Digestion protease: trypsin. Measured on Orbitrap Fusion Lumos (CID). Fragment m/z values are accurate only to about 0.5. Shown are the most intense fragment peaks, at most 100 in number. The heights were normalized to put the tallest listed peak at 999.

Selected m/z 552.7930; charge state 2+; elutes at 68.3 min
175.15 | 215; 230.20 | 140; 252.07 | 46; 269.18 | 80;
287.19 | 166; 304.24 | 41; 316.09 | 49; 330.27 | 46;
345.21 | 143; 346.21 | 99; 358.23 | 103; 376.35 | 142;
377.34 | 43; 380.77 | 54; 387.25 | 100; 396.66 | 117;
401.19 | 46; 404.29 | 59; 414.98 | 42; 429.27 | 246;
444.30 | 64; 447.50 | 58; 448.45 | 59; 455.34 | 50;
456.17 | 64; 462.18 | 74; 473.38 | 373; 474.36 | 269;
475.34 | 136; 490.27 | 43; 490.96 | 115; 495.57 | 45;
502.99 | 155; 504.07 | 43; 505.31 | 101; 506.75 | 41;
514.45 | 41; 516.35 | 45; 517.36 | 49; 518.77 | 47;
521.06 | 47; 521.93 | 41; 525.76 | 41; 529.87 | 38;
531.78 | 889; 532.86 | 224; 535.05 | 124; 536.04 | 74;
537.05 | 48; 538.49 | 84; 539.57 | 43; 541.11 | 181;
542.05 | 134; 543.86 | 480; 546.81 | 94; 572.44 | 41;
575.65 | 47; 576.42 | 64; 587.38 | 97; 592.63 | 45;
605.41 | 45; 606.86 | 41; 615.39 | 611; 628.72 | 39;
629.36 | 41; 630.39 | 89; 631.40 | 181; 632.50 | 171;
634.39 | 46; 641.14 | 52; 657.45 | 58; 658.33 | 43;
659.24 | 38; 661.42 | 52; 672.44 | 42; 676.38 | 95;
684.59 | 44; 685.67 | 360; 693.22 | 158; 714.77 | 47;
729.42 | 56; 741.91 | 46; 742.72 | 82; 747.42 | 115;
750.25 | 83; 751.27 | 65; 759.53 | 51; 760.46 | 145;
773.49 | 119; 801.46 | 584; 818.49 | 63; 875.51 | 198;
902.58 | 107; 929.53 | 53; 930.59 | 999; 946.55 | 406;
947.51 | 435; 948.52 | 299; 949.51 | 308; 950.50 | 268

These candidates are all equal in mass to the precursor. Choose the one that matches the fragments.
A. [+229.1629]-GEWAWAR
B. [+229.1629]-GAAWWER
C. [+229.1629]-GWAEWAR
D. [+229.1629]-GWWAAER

Option B.

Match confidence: 98%
Ions assigned: 930.59 = b(6), 615.39 = b(4), 801.46 = b(5), 543.86 = p-H2O 2+, 429.27 = b(3), 175.15 = y(1), 287.19 = b(1), 773.49 = a(5), 747.42 = y(5), 358.23 = b(2), 587.38 = a(4), 676.38 = y(4), 818.49 = y(6), 729.42 = y(5)-H2O, 330.27 = a(2), 490.27 = y(3), 304.24 = y(2)